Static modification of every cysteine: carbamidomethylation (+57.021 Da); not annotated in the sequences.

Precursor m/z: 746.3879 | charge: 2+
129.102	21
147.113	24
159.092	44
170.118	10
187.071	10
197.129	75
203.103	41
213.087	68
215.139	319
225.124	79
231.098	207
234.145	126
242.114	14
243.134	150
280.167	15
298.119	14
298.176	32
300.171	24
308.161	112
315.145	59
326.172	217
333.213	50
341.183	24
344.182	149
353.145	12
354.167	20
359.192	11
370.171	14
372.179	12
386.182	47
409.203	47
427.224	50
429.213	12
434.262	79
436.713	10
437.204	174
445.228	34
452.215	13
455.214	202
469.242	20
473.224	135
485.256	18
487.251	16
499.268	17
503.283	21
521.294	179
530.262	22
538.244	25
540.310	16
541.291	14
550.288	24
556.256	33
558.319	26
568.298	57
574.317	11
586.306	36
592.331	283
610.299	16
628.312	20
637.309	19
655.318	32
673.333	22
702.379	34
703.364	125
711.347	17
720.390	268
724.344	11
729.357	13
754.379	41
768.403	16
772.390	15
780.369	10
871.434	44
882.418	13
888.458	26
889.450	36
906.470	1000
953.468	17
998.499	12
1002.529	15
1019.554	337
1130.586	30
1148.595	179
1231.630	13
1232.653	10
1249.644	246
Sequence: ELTEIWQASTVSK
Certainty: 99%
Mods: none
Chemical formula: C66H106N16O23
Calculated mass: 1490.7617 Da
Precursor error: -0.3 ppm
Intensity explained: 83%
Cleavages seen: 11 of 12
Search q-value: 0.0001
Protein: Motile sperm domain-containing protein 2-like (LOC113508904, A0A7E5X5J5)
Ion assignments: 129.10 -> y1-H2O; 147.11 -> y1; 159.09 -> imm. W; 203.10 -> internal TE-CO; 213.09 -> internal TE-H2O; 215.14 -> a2; 225.12 -> b2-H2O; 231.10 -> internal TE; 234.15 -> y2; 243.13 -> b2; 300.17 -> internal IW; 315.15 -> internal WQ; 326.17 -> b3-H2O; 333.21 -> y3; 344.18 -> b3; 359.19 -> internal ASTV; 386.18 -> internal WQA; 429.21 -> internal EIW; 434.26 -> y4; 445.23 -> y8-NH3^2+; 455.21 -> b4-H2O; 473.22 -> b4; 499.27 -> internal IWQA; 503.28 -> y5-H2O; 521.29 -> y5; 530.26 -> internal TEIW; 558.32 -> a5; 568.30 -> b5-H2O; 574.32 -> y6-H2O; 586.31 -> b5; 592.33 -> y6; 702.38 -> y7-H2O; 703.36 -> y7-NH3; 720.39 -> y7; 754.38 -> b6-H2O; 772.39 -> b6; 888.46 -> y8-H2O; 889.45 -> y8-NH3; 906.47 -> y8; 953.47 -> b8-H2O; 1002.53 -> y9-NH3; 1019.55 -> y9; 1130.59 -> y10-H2O; 1148.60 -> y10; 1231.63 -> y11-H2O; 1249.64 -> y11

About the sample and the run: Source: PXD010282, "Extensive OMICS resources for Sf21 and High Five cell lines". The study covers Spodoptera frugiperda and Trichoplusia ni. Experimental condition: strain: High Five; material: cells; extract: tryptic peptides, high pH reversed-phase prefractionated; method: MaxQuant Andromeda peak list, HCD FTMS. Proteins were cut into peptides with trypsin. Multiply charged fragments may be listed at their singly charged m/z, since the data were charge-deconvoluted.